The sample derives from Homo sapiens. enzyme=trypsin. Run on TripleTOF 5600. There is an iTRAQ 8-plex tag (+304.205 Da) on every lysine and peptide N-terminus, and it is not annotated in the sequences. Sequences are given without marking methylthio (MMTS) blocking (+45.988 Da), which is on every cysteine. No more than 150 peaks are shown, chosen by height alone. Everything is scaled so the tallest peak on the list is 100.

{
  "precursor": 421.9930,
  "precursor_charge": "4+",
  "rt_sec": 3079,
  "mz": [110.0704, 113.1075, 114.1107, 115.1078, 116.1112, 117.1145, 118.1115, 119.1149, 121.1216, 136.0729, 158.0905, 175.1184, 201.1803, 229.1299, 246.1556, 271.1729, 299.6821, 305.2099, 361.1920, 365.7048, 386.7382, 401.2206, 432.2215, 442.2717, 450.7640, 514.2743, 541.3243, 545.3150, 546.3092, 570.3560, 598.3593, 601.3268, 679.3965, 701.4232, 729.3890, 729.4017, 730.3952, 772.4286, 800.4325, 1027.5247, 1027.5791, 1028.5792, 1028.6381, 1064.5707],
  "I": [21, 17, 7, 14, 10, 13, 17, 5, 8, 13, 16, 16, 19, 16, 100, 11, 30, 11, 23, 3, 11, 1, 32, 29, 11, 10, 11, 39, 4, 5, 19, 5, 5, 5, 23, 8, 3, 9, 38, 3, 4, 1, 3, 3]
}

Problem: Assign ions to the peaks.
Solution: 175.1184 -> y1 +R, 246.1556 -> y2 +A, 432.2215 -> y4 +AD, 442.2717 -> b1 +H, 271.1729 -> b2++ +V, 598.3593 -> b3 +G, 299.6821 -> b3++, 729.4017 -> b4 +M, 800.4325 -> b5 +A, 1027.5791 -> b8 +VAG, 158.0905 -> y1-NH3, 229.1299 -> y2-NH3, 110.0704 -> immonium H, 305.2099 -> tag ion, 113.1075 -> tag reporter, 114.1107 -> tag reporter, 115.1078 -> tag reporter, 116.1112 -> tag reporter, 117.1145 -> tag reporter, 118.1115 -> tag reporter, 119.1149 -> tag reporter, 121.1216 -> tag reporter, 1028.5792 -> b8 iso1

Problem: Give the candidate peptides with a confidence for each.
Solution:
- HVGMAVAGLLADAR (prob. 99%)

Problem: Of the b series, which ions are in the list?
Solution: b1, b2, b3, b4, b5 and b8.